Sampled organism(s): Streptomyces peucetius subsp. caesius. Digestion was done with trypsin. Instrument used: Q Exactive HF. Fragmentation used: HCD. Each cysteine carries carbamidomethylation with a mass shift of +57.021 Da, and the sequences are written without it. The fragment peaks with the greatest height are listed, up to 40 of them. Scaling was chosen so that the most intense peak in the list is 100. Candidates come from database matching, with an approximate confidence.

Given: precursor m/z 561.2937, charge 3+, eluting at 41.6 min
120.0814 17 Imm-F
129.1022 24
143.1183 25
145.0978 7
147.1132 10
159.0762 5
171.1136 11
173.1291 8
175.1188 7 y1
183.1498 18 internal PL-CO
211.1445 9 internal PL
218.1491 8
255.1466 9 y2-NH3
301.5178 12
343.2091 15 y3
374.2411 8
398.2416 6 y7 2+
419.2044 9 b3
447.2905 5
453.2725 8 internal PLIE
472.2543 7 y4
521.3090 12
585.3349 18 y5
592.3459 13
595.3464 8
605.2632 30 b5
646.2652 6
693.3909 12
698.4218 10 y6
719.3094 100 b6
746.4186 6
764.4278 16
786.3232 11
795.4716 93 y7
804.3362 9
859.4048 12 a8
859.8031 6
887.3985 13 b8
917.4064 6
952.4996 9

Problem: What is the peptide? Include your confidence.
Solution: RFDADNPAPLIEAPR
How sure: 99%

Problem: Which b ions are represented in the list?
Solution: b3, b5, b6 and b8.

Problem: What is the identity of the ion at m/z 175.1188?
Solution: For m/z 175.1188, the assignment is y1: the last residue (R), charge 1+.